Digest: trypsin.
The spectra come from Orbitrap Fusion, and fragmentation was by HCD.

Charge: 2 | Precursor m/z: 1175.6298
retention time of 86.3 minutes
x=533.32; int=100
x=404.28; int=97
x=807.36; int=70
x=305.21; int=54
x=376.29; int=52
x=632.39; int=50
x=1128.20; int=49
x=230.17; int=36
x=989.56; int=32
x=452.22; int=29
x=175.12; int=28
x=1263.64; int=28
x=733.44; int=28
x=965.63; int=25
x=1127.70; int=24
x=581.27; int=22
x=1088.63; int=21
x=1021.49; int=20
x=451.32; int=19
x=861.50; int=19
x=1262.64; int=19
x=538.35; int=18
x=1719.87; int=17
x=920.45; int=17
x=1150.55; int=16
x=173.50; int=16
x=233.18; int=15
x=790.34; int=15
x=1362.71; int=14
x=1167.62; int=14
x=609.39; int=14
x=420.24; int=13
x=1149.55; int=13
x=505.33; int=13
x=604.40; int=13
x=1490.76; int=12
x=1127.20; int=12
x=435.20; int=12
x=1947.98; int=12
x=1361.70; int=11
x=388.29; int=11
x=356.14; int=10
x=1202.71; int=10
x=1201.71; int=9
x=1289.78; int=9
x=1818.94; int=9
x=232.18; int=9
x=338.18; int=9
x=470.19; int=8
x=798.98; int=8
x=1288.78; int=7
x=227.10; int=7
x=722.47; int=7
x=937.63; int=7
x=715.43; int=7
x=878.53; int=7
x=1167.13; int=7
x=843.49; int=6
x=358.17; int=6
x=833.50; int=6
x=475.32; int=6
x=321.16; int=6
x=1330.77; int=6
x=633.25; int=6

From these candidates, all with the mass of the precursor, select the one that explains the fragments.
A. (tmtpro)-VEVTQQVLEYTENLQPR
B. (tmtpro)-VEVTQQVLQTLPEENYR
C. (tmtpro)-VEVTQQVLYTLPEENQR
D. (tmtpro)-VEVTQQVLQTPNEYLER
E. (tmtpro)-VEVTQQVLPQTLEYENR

B

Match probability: 0.99
Fragment assignments:
b2: 533.32
b1: 404.28
y6: 807.36
tag ion: 305.21
a1: 376.29
b3: 632.39
b6: 989.56
y3: 452.22
y1: 175.12
y10 M+1: 1263.64
b4: 733.44
y4: 581.27
b7: 1088.63
y8: 1021.49
b5: 861.50
y10: 1262.64
y7: 920.45
y9 M+1: 1150.55
y6-NH3: 790.34
y11 M+1: 1362.71
p-NH3++ M+1: 1167.62
y9: 1149.55
a2: 505.33
a3: 604.40
y3-NH3: 435.20
y11: 1361.70
internal PEE: 356.14
b8 M+1: 1202.71
b8: 1201.71
y2: 338.18
internal PEEN: 470.19
internal PE: 227.10
b4-H2O: 715.43
p-NH3++: 1167.13
b5-H2O: 843.49
internal TQQ: 358.17
a5: 833.50
y2-NH3: 321.16
internal PEENY: 633.25